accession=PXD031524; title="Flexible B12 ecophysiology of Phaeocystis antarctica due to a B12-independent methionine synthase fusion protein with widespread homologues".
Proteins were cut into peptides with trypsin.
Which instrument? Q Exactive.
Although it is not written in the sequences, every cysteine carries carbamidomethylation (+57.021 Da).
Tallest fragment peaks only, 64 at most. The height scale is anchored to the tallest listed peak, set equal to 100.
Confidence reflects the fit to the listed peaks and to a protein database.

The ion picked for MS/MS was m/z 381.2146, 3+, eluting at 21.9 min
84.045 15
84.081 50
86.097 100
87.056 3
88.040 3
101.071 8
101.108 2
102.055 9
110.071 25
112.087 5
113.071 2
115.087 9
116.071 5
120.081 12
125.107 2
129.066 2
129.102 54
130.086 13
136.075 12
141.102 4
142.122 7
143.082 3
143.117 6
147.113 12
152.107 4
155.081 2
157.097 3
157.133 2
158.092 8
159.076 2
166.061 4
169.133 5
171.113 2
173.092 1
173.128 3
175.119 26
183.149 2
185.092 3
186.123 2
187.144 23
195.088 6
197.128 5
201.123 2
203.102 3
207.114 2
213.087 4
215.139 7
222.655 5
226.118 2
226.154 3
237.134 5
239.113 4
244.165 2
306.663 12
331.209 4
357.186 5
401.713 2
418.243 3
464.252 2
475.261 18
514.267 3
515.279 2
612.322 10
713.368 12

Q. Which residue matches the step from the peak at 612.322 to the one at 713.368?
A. The peaks are 101.046 apart, matching threonine (T) with residue mass 101.048.

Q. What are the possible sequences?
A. LTTITHGGVSR, probability 0.99

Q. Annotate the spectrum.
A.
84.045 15 ?
84.081 50 ?
86.097 100 imm L/I
87.056 3 ?
88.040 3 ?
101.071 8 ?
101.108 2 ?
102.055 9 ?
110.071 25 imm H
112.087 5 imm R-NH3
113.071 2 ?
115.087 9 ?
116.071 5 ?
120.081 12 ?
125.107 2 ?
129.066 2 ?
129.102 54 GV-CO internal
130.086 13 ?
136.075 12 ?
141.102 4 ?
142.122 7 ?
143.082 3 ?
143.117 6 ?
147.113 12 ?
152.107 4 ?
155.081 2 ?
157.097 3 GV internal
157.133 2 ?
158.092 8 y1-NH3+
159.076 2 ?
166.061 4 ?
169.133 5 ?
171.113 2 ?
173.092 1 ?
173.128 3 ?
175.119 26 y1+
183.149 2 ?
185.092 3 TT-H2O internal
186.123 2 ?
187.144 23 a2+
195.088 6 HG internal
197.128 5 b2-H2O+
201.123 2 ?
203.102 3 TT internal
207.114 2 ?
213.087 4 ?
215.139 7 b2+
222.655 5 ?
226.118 2 ?
226.154 3 ?
237.134 5 ?
239.113 4 TH internal
244.165 2 ?
306.663 12 y6++
331.209 4 ?
357.186 5 y7++
401.713 2 ?
418.243 3 y4+
464.252 2 y9++
475.261 18 y5+
514.267 3 ?
515.279 2 ?
612.322 10 y6+
713.368 12 y7+

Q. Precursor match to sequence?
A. Since the calculated m/z is 381.2157, the error works out to -2.8 ppm.

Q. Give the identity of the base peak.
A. The identity of the m/z 86.097 peak is imm L/I: the immonium ion of leucine or isoleucine.